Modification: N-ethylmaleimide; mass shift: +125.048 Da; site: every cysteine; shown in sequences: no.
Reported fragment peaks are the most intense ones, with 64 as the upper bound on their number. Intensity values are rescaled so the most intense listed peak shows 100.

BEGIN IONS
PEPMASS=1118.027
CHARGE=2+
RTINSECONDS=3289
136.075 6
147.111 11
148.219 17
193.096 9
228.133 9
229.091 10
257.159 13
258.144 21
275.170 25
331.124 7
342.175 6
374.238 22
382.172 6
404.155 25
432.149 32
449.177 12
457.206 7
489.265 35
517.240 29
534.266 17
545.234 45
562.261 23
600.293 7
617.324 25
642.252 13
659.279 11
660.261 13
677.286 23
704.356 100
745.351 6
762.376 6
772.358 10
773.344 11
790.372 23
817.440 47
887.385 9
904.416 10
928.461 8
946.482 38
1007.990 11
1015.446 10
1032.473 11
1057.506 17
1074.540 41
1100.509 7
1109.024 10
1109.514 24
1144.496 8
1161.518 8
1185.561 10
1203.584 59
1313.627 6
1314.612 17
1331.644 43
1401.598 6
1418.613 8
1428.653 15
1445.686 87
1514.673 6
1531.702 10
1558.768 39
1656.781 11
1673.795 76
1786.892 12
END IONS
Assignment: GYGGNIDLNQEQELSQDVQK [99%]
PTMs: none | Molecular formula: C93H147N27O37 | Intensity explained: 90% | Bonds covered: 16 of 19
Peak annotations:
ion	m/z
immonium Y	136.075
y1	147.111
a2	193.096
internal NI	228.133
internal GGN	229.091
y2-H2O	257.159
y2-NH3	258.144
y2	275.170
internal SQD	331.124
internal GGNI	342.175
y3	374.238
b5-NH3	432.149
b5	449.177
y4	489.265
a6	534.266
b6-NH3	545.234
b6	562.261
y5-NH3	600.293
y5	617.324
b7-H2O	659.279
b7-NH3	660.261
b7	677.286
y6	704.356
a8	762.376
b8-H2O	772.358
b8-NH3	773.344
b8	790.372
y7	817.440
b9-NH3	887.385
b9	904.416
y8	946.482
y18 2+	1007.990
b10-NH3	1015.446
b10	1032.473
y9-NH3	1057.506
y9	1074.540
precursor-H2O 2+	1109.024
precursor-NH3 2+	1109.514
b11-NH3	1144.496
b11	1161.518
y10	1203.584
y11-H2O	1313.627
y11-NH3	1314.612
y11	1331.644
b13-NH3	1401.598
b13	1418.613
y12-NH3	1428.653
y12	1445.686
b14-NH3	1514.673
b14	1531.702
y13	1558.768
y14-NH3	1656.781
y14	1673.795
y15	1786.892

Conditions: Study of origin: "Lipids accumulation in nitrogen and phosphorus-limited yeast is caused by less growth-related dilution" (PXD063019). Species in the dataset: Yarrowia lipolytica and Rhodotorula toruloides. Sample details: strain: IFO0880; material: cells; method: label-free data-dependent acquisition, Orbitrap Fusion Lumos. The sample was digested using trypsin. The fragments were produced by HCD.